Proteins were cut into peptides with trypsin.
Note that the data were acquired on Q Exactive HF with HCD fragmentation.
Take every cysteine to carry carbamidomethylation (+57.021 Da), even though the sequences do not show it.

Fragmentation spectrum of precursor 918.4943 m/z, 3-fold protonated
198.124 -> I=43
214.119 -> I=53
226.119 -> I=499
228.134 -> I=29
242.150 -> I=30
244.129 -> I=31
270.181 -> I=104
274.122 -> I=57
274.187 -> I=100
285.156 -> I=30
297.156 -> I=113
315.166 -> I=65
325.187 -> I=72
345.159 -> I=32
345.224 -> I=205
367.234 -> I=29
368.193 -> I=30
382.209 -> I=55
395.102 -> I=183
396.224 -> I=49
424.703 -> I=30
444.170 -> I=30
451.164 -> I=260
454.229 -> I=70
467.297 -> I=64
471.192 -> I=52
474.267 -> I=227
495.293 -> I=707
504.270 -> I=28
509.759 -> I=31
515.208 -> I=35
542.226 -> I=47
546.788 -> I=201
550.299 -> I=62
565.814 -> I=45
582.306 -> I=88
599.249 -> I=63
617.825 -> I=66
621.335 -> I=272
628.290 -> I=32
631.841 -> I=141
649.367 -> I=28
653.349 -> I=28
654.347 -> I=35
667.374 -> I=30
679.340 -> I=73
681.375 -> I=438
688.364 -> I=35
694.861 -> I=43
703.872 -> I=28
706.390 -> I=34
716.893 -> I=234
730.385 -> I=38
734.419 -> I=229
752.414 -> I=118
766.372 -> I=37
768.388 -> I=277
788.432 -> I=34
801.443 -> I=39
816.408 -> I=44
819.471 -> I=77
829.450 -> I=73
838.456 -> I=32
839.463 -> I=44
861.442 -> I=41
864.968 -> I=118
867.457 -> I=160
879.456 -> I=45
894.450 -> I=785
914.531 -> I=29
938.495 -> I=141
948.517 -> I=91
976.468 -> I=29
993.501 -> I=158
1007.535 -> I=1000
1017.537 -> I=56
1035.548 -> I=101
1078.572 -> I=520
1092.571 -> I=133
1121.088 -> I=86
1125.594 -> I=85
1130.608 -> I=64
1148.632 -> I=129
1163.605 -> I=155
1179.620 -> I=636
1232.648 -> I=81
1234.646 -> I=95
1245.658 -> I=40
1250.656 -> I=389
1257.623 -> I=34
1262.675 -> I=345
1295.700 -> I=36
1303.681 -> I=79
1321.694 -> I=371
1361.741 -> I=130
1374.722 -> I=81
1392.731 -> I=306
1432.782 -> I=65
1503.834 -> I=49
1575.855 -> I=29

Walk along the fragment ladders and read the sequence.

A neutral mass of 2752.461 Da follows from the precursor at m/z 918.4943 with charge 3+.

Reading from the C-terminal end, the y series starts at water plus a proton (19.018):
y2 274.187: +255.169 = tentatively R + V, order unknown
y3 345.224: +71.037 = A
y4 474.267: +129.043 = E
y5 621.335: +147.068 = F
y6 734.419: +113.084 = L/I
y7 894.450: +160.031 = C(+57.02)
y8 1007.535: +113.085 = L/I
y9 1078.572: +71.037 = A
y10 1179.620: +101.048 = T
y11 1250.656: +71.036 = A
y12 1321.694: +71.038 = A
y13 1392.731: +71.037 = A
Spacing between the final y ion and MH+: 1360.74 = a gap (residues unknown)

Reading from the N-terminal end, the b series starts at a proton (1.007):
b 270.181: +269.174 = tentatively L/I + R, order unknown
b 367.234: +97.053 = P
b 495.293: +128.059 = Q
b 649.367: +154.074 = tentatively G + P, order unknown
b 706.390: +57.023 = G
b 819.471: +113.081 = L/I
b 948.517: +129.046 = E
b 1035.548: +87.031 = S
b 1148.632: +113.084 = L/I
b 1262.675: +114.043 = N
b 1361.741: +99.066 = V
b 1432.782: +71.041 = A

Partial sequence: (269.174 Da)PQ(154.074 Da)GLESLNVAAATALCLFEA(255.169 Da). Each L may be isoleucine.

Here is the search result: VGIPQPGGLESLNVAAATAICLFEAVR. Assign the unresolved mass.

The gap of 269.174 is VGI, calculated 269.174.
The gap of 154.074 is PG, calculated 154.074.
The gap of 255.169 is VR, calculated 255.170.
The whole peptide comes to 2752.458 Da, against 2752.461 measured.

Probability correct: 99%
Marked peaks: {"y2": 274.187, "y3": 345.224, "y4": 474.267, "y5": 621.335, "y6": 734.419, "y7": 894.450, "y8": 1007.535, "y8++": 504.270, "y9": 1078.572, "y10": 1179.620, "y11": 1250.656, "y12": 1321.694, "y13": 1392.731, "b3": 270.181, "b4": 367.234, "b5": 495.293, "b7": 649.367, "b8": 706.390, "b9": 819.471, "b10": 948.517, "b11": 1035.548, "b12": 1148.632, "b13": 1262.675, "b14": 1361.741, "b15": 1432.782, "y11-H2O": 1232.648, "y12-H2O": 1303.681, "y13-H2O": 1374.722, "y22-H2O++": 1121.088, "b11-H2O": 1017.537, "b13-NH3": 1245.658, "a5": 467.297, "int. PQ-CO": 198.124, "int. NV": 214.119, "int. PQ": 226.119, "int. LN": 228.134, "int. VAA": 242.150, "int. AAT": 244.129, "int. IC": 274.122, "int. NVA": 285.156, "int. SLN-H2O": 297.156, "int. SLN": 315.166, "int. PGGL": 325.187, "int. AIC": 345.159, "int. GIPQ": 396.224, "int. PGGLE": 454.229, "int. PQPGGL": 550.299}